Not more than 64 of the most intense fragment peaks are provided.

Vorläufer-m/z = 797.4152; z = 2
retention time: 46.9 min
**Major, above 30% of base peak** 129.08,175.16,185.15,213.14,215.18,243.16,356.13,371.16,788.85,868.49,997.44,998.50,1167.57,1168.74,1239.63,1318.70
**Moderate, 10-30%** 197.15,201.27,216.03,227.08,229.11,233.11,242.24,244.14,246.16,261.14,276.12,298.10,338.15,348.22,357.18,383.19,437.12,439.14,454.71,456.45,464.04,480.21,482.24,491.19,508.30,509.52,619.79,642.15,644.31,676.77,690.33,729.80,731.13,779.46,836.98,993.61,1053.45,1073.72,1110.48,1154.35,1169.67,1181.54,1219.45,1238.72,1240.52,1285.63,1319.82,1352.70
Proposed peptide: EILAGIEEQEVHAR - 0.99
Modifications: none
Chemical formula: C68H112N20O24
Theoretical neutral mass: 1592.8158 Da
Share of listed intensity explained: 35%
Cleavages seen: 10 of 13
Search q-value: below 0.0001
Observed mass: 1592.816 Da
Annotated peaks: y1 = 175.16, y2 = 246.16, y3 = 383.19, y4 = 482.24, y7 = 868.49, y8 = 997.44, y9 = 1110.48, y10 = 1167.57, y11 = 1238.72, y11²⁺ = 619.79, b2 = 243.16, b3 = 356.13, y2-NH3 = 229.11, b3-H2O = 338.15, a2 = 215.18, parent-H2O²⁺ = 788.85, y10+i = 1168.74

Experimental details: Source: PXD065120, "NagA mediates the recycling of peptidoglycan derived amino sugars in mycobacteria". Source organism: Mycolicibacterium smegmatis. Sample conditions: material: whole cells; medium: Middlebrook 7H9; time: mid-exponential phase (OD600 0.8); genotype: nagA deletion mutant. Proteolytic enzyme: trypsin. Instrument | Orbitrap Fusion. The fragment scans are low resolution (about ±0.5 m/z).